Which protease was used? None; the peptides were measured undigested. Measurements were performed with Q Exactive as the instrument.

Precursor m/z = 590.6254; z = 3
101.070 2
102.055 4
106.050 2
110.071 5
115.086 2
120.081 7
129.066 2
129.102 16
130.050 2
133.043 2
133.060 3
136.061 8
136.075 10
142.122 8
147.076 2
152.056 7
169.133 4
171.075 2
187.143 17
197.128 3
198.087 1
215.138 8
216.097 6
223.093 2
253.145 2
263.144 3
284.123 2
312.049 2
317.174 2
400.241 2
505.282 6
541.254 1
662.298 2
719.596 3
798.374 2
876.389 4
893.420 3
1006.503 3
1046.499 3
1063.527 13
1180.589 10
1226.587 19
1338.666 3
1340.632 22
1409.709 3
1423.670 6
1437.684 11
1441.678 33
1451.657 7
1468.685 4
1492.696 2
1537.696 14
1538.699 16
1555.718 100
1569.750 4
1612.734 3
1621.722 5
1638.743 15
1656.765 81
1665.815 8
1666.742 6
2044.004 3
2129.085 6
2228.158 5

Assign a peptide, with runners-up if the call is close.
* ITNTNYGIC(+57.02)LDSRRS | firm

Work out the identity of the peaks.
  106.050 y1
  133.043 Imm-C(cam)
  136.075 Imm-Y
  187.143 a2
  197.128 b2-H2O
  198.087 internal TN-H2O
  215.138 b2
  216.097 internal TN
  253.145 y4 2+
  400.241 y3-H2O
  505.282 y4
  876.389 y7-NH3
  893.420 y7
  1006.503 y8
  1046.499 y9-NH3
  1063.527 y9
  1226.587 y10
  1340.632 y11
  1423.670 y12-H2O
  1441.678 y12
  1538.699 y13-NH3
  1555.718 y13
  1638.743 y14-H2O
  1656.765 y14

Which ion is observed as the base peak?
m/z 1555.718 corresponds to y13, i.e. the last 13 residues (NTNYGICLDSRRS), charge 1+.

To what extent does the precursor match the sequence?
The error is +1.0 ppm, given a calculated m/z of 590.6248.